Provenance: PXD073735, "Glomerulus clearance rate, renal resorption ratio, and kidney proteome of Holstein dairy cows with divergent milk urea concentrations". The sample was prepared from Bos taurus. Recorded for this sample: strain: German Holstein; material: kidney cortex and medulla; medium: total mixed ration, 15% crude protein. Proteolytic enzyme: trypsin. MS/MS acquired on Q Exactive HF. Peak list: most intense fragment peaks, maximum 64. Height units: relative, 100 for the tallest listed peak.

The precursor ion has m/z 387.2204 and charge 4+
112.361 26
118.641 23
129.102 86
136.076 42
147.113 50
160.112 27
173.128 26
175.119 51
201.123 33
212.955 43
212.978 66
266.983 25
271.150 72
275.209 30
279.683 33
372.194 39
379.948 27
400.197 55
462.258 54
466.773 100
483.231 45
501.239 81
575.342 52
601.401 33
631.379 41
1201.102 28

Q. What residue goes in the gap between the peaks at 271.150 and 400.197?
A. Peak-to-peak difference 129.047; matches glutamate (E), residue mass 129.043.

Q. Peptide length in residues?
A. Residues: 13.

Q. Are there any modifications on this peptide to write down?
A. No.

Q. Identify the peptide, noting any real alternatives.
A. RNETLTSLNLEKK
Match confidence: 99%

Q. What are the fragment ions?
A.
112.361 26 unknown
118.641 23 unknown
129.102 86 y(1)-H2O
136.076 42 unknown
147.113 50 y(1)
160.112 27 unknown
173.128 26 internal SL-CO
175.119 51 unknown
201.123 33 internal SL
212.955 43 unknown
212.978 66 unknown
266.983 25 unknown
271.150 72 b(2)
275.209 30 y(2)
279.683 33 unknown
372.194 39 a(3)
379.948 27 unknown
400.197 55 b(3)
462.258 54 unknown
466.773 100 y(8) 2+
483.231 45 b(4)-H2O
501.239 81 b(4)
575.342 52 unknown
601.401 33 unknown
631.379 41 y(5)
1201.102 28 unknown

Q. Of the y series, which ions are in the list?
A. y1, y2, y5 and y8.

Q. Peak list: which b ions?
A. b2, b3 and b4.